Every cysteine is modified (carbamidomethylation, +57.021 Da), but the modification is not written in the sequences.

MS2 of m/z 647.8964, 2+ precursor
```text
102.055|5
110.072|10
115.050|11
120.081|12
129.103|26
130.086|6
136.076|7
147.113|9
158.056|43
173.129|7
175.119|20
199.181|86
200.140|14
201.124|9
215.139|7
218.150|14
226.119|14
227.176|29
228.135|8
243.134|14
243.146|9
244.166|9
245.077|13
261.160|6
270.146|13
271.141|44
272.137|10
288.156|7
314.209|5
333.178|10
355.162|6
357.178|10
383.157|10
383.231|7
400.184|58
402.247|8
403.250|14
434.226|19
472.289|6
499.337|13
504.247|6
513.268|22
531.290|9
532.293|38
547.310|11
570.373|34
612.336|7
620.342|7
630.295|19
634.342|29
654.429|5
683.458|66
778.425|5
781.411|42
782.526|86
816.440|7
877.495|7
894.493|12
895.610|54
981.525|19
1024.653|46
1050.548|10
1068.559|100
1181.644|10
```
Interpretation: (+42.01)-N(+0.98)IEIVLAVRPK, probability 80% / (+42.01)-NIEIVLAVRPK selected as M+1, probability 10%
Observed mass: 1293.778 Da
Peak assignments, assuming the first: 147.113 y1 +K | 244.166 y2 +P | 499.337 y4 +VR | 570.373 y5 +A | 683.458 y6 +L | 782.526 y7 +V | 895.610 y8 +I | 1024.653 y9 +E | 129.103 y1-H2O | 130.086 y1-NH3 | 243.134 a2 | 102.055 imm(E)

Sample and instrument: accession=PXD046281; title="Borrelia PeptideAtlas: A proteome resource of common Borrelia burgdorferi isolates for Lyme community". Taxonomy: Borreliella burgdorferi. Sample conditions: run type: fraction series; strain: B31-5A4; extract: total proteome, high pH reversed-phase fractionation; fraction: fraction 13.